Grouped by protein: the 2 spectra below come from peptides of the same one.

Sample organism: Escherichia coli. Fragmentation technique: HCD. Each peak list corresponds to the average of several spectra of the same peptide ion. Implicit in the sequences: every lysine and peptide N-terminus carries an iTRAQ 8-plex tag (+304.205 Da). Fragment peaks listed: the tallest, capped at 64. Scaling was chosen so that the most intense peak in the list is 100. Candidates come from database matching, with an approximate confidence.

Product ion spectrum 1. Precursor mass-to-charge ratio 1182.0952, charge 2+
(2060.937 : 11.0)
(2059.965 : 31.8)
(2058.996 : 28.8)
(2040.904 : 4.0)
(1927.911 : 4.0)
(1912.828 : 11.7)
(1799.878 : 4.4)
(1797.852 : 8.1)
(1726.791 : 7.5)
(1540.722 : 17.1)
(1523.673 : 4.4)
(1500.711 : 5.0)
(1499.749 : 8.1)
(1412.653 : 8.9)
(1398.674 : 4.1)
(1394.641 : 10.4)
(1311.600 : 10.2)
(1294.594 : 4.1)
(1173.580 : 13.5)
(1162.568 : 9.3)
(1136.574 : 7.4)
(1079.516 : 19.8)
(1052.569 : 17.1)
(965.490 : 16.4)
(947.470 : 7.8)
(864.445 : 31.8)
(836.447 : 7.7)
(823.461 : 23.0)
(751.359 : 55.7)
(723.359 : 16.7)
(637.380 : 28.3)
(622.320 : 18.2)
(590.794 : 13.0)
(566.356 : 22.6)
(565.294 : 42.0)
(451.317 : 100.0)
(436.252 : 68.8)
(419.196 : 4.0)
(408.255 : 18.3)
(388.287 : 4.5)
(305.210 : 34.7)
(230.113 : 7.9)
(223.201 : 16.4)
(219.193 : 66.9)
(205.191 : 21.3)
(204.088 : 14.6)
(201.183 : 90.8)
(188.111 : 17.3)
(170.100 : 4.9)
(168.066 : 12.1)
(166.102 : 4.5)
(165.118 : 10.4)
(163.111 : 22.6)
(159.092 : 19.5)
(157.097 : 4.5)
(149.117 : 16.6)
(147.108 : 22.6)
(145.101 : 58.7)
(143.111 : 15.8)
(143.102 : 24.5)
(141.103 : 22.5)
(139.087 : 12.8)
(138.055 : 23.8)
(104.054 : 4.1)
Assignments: 451.317: y1, 436.252: b1, 751.359: b4, 565.294: b2, 305.210: tag ion, 864.445: b5, 637.380: y3, 823.461: y4, 566.356: y2, 1079.516: b7, 159.092: imm(W), 408.255: a1, 622.320: b3, 1540.722: b11, 1052.569: y6, 723.359: a4, 965.490: b6, 1173.580: precursor-NH3++, 1912.828: b14, 1394.641: b10-H2O, 1311.600: b9, 1162.568: b8-H2O, 1412.653: b10, 1499.749: y10, 1797.852: b13, 230.113: int TQ, 947.470: b6-H2O, 836.447: a5, 1726.791: b12, 1523.673: b11-NH3, 1398.674: y9, 104.054: imm(M), 1294.594: b9-NH3, 1927.911: y14
Potential peptides:
#1 MEGELTNTMTQWADK: 99%

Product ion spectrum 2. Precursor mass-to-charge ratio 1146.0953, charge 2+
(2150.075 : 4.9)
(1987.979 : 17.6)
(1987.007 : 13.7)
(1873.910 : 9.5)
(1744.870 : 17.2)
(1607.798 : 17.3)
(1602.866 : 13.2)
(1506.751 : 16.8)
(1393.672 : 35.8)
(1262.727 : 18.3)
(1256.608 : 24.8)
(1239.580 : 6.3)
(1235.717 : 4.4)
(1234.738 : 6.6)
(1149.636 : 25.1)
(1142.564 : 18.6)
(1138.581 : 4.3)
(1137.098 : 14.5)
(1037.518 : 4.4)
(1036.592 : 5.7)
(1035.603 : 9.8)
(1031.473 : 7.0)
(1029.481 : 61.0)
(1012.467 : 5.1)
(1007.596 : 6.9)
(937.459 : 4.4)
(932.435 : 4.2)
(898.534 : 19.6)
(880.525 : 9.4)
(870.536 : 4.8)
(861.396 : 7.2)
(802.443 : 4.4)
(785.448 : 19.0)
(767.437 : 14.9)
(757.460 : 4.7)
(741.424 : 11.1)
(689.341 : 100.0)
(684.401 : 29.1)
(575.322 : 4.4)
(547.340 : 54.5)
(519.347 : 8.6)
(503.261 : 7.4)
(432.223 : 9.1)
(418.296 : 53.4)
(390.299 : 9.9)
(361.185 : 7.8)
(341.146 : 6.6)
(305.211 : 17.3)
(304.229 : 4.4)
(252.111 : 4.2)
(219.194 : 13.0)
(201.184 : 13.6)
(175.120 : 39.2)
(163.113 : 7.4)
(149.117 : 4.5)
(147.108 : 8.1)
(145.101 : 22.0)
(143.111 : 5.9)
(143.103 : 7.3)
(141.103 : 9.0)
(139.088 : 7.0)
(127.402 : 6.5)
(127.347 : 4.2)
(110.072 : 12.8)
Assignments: 689.341: y6, 1029.481: y10, 547.340: b2, 418.296: b1, 175.120: y1, 1393.672: y13, 684.401: b3, 1149.636: b7, 1256.608: y12, 898.534: b5, 785.448: b4, 1142.564: y11, 1262.727: b8, 1607.798: y15, 305.211: tag ion, 1744.870: y16, 1506.751: y14, 767.437: b4-H2O, 1137.098: precursor-H2O++, 1602.866: b12, 110.072: imm(H), 390.299: a1, 1035.603: b6, 1873.910: y17, 880.525: b5-H2O, 432.223: y4, 519.347: a2, 361.185: y3, 503.261: y5, 861.396: y8, 1007.596: a6, 341.146: int PAGD, 1234.738: a8, 1239.580: y12-NH3, 1036.592: b6 iso1, 1012.467: y10-NH3, 870.536: a5, 757.460: a4, 937.459: y17++, 932.435: y9, 252.111: int HN
Potential peptides:
#1 LEHTLHNLPAGDWAAGER: 99%

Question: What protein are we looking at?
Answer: Hydroxypyruvate isomerase (hyi, P30147).

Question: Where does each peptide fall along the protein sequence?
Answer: LEHTLHNLPAGDWAAGER (54-71), MEGELTNTMTQWADK (185-199).

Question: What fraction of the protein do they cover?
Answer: Covered residues: 33/258 (13%).